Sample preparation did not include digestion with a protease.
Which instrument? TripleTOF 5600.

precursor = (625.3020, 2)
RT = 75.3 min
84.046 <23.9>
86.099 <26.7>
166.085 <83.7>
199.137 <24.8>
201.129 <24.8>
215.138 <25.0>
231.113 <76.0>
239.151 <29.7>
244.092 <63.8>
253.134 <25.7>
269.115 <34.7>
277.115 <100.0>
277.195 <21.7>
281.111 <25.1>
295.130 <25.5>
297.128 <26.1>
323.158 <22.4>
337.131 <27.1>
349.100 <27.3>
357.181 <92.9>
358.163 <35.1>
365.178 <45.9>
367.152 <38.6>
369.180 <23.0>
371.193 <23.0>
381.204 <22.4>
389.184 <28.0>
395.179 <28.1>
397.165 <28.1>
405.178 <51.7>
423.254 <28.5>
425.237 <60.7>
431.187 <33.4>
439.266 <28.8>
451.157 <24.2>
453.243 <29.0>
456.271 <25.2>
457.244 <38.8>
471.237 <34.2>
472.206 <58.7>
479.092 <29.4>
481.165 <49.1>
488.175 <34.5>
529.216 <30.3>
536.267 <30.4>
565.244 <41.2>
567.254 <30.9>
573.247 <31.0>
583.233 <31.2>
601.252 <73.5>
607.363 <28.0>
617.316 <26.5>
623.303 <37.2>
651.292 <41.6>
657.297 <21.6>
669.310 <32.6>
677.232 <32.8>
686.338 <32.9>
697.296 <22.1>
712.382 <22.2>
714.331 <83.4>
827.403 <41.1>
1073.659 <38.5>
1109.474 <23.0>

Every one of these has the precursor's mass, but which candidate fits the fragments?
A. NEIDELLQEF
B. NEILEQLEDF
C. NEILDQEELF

A, NEIDELLQEF. The b and y ions that match come to 9 for A, 5 for B and 3 for C.

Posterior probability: 0.99
Annotated peaks:
| m/z | ion |
|---|---|
| 166.085 | y1 |
| 295.130 | y2 |
| 536.267 | y4 |
| 244.092 | b2 |
| 357.181 | b3 |
| 472.206 | b4 |
| 601.252 | b5 |
| 714.331 | b6 |
| 827.403 | b7 |
| 277.115 | y2-H2O |
| 405.178 | y3-H2O |
| 583.233 | b5-H2O |
| 697.296 | b6-NH3 |
| 686.338 | a6 |
| 358.163 | int EID |
| 371.193 | int LQE |
| 86.099 | imm L/I |